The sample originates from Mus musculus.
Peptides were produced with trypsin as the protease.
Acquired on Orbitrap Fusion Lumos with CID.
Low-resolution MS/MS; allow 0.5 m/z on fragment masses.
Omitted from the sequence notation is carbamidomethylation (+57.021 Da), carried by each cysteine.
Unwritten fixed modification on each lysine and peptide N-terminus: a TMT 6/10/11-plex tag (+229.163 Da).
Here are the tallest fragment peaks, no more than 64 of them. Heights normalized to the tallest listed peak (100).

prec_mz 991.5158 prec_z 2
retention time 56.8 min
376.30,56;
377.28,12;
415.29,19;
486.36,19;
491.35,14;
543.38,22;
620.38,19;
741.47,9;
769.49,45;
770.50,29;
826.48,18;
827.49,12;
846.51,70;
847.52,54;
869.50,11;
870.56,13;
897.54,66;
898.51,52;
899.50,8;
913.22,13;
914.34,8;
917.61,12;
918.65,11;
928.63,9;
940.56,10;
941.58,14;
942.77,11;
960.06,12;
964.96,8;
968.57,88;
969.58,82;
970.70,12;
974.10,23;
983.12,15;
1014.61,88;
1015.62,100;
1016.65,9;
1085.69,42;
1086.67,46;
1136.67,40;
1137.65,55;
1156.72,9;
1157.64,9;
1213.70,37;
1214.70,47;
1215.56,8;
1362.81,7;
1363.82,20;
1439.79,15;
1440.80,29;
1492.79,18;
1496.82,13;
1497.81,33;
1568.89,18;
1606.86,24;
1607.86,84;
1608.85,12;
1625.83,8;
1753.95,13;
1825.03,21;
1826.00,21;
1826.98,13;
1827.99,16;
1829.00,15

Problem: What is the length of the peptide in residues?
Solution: A total of 16 residues.

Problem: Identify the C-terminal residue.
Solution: Lysine, written K.

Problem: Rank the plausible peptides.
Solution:
1. GQAGPEGAAPAPEEDK: 0.99

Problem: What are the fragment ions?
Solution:
- 968.57: b9
- 1014.61: y7
- 846.51: y5
- 897.54: b8
- 376.30: y1
- 769.49: b6
- 1085.69: y8
- 1136.67: b11
- 1213.70: y10
- 770.50: b6+i
- 1606.86: b15
- 543.38: b4
- 486.36: b3
- 415.29: b2
- 620.38: y3
- 826.48: b7
- 1439.79: y12
- 491.35: y2
- 1496.82: y13
- 917.61: y6
- 377.28: y1+i
- 827.49: b7+i
- 869.50: a8
- 940.56: a9
- 1156.72: y9
- 741.47: a6
- 1362.81: b13

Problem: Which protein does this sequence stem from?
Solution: Hypoxia up-regulated protein 1 (Hyou1, Q9JKR6), residues 670 to 685.

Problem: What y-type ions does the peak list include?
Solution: y1, y2, y3, y5, y6, y7, y8, y9, y10, y12 and y13.

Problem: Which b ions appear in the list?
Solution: b2, b3, b4, b6, b7, b8, b9, b11, b13 and b15.